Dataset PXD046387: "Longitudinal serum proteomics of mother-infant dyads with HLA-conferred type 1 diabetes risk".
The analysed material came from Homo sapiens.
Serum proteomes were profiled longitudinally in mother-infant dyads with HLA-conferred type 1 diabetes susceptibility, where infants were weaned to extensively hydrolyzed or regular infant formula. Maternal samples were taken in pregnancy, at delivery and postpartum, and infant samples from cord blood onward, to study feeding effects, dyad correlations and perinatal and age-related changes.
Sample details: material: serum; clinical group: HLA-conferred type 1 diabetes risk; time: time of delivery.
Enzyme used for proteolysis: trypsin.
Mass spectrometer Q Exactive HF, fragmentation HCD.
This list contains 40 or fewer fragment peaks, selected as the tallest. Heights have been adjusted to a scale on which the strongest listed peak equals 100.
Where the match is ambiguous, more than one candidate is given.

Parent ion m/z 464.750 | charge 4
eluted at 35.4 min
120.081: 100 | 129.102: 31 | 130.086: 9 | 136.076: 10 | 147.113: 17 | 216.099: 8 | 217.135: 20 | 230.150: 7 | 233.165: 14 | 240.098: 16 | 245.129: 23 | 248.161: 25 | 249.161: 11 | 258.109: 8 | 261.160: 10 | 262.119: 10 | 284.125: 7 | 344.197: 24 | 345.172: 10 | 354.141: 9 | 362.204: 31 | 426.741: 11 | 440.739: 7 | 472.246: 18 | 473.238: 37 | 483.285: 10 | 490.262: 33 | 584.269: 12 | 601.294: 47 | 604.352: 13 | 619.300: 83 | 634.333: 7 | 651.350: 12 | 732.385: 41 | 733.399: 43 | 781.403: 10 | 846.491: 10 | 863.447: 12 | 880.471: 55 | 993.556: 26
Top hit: FNKPFVFLMIEQNTK
Confidence in the match: near certain
PTMs: none
Elemental formula: C88H134N20O22S
Calculated mass: 1854.9702 Da
Matched intensity: 85%
Cleavages seen: 11 of 14
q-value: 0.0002
Species: Homo sapiens
Observed mass: 1854.971 Da
Identified fragments: {"147.11": "y(1)", "248.16": "y(2)", "362.20": "y(3)", "490.26": "y(4)", "619.30": "y(5)", "732.39": "y(6)", "262.12": "b(2)", "634.33": "b(5)", "733.40": "b(6)", "880.47": "b(7)", "440.74": "b(7)^2", "993.56": "b(8)", "129.10": "y(1)-H2O", "130.09": "y(1)-NH3", "230.15": "y(2)-H2O", "473.24": "y(4)-NH3", "601.29": "y(5)-H2O", "863.45": "b(7)-NH3", "216.10": "NT internal", "217.14": "PF-CO internal", "233.17": "FL-CO internal", "240.10": "EQ-H2O internal", "245.13": "PF internal", "258.11": "EQ internal", "261.16": "FL internal", "344.20": "PFV internal", "604.35": "PFVFL internal", "120.08": "immonium F"}